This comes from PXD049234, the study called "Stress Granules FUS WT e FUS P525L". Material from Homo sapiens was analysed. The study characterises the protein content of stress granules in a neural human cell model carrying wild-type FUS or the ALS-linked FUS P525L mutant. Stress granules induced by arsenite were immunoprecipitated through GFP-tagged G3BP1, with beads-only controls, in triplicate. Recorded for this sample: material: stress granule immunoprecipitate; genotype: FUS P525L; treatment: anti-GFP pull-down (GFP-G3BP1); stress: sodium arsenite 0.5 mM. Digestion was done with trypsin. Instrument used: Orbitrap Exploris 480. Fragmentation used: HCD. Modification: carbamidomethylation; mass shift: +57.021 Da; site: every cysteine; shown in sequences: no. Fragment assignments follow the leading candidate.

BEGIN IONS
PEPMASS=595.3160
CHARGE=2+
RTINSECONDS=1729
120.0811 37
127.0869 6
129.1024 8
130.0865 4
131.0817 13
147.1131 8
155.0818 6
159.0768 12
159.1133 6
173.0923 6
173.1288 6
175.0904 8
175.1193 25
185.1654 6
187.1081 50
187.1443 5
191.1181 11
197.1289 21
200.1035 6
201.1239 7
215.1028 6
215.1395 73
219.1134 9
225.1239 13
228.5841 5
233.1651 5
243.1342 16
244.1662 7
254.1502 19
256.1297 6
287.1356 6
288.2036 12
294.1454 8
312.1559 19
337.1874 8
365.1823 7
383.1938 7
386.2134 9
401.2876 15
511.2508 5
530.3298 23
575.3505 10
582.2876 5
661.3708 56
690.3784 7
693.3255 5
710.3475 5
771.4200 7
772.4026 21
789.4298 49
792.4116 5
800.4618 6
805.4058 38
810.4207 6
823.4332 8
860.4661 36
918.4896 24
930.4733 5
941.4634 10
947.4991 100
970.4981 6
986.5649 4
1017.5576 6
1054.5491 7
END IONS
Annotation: 175.1193 is y1 +R, 288.2036 is y2 +L, 401.2876 is y3 +L, 530.3298 is y4 +E, 661.3708 is y5 +M, 789.4298 is y6 +Q, 860.4661 is y7 +A, 947.4991 is y8 +S, 243.1342 is b2 +EL, 771.4200 is y6-H2O, 772.4026 is y6-NH3, 386.2134 is y6-H2O^2+, 930.4733 is y8-NH3, 225.1239 is b2-H2O, 312.1559 is b3-H2O, 383.1938 is b4-H2O, 511.2508 is b5-H2O, 215.1395 is a2, 131.0817 is internal SA-CO, 159.0768 is internal SA, 173.1288 is internal LS-CO, 200.1035 is internal AQ, 201.1239 is internal LS, 287.1356 is internal SAQ
Rank 1: ELSAQMELLR
Probability correct: 0.99
Close rivals: none close
Theoretical neutral mass: 1188.6173 Da; Explained intensity: 57%; Bond coverage: 8 of 9; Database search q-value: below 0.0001; Organism: Homo sapiens